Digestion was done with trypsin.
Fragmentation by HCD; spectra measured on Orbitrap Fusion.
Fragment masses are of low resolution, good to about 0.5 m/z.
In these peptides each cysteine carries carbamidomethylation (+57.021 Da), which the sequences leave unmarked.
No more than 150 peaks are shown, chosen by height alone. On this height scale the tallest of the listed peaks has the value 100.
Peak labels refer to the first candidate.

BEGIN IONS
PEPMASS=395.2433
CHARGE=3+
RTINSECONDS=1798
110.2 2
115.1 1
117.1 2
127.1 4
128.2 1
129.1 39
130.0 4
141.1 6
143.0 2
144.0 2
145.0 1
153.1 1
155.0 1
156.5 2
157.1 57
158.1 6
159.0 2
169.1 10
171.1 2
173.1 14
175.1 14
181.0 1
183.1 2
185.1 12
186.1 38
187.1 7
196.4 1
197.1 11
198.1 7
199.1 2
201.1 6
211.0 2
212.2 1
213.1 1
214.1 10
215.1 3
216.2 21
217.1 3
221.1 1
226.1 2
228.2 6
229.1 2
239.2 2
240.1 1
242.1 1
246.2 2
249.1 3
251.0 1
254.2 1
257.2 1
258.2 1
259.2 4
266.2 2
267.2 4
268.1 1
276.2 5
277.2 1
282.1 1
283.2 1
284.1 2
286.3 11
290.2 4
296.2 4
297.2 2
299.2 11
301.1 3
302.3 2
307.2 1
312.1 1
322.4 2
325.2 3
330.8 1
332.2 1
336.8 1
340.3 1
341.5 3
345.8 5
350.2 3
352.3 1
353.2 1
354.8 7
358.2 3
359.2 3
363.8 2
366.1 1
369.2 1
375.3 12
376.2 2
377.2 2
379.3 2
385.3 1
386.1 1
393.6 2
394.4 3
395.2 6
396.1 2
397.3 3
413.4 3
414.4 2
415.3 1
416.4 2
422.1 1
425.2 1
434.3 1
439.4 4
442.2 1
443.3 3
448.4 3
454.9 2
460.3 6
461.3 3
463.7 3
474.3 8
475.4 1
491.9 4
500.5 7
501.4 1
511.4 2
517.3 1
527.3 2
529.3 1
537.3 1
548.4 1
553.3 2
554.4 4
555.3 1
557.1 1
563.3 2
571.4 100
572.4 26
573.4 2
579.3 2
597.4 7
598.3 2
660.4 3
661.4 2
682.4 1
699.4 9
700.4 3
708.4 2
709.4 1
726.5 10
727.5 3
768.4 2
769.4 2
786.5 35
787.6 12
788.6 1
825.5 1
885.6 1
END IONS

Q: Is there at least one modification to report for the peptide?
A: None to report.

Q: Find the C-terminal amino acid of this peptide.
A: R, that is, arginine.

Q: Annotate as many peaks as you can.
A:
y1+ 175.1
y2+ 276.2
y3+ 375.3
y4+ 474.3
y5+ 571.4
y5++ 286.3
y6+ 699.4
y6++ 350.2
y7+ 786.5
y8++ 443.3
b2+ 185.1
b3+ 299.2
b9++ 454.9
y3-NH3+ 358.2
y1-H2O+ or a2+ 157.1
y3+ M+1 376.2
y4+ M+1 475.4
y5+ M+1 572.4
y6+ M+1 700.4
y7+ M+1 787.6

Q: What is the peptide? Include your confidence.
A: ALNVSKPVVTR, very high

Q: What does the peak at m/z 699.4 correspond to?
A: Ion y6+ is the peak at m/z 699.4: the last 6 residues (KPVVTR), charge 1+.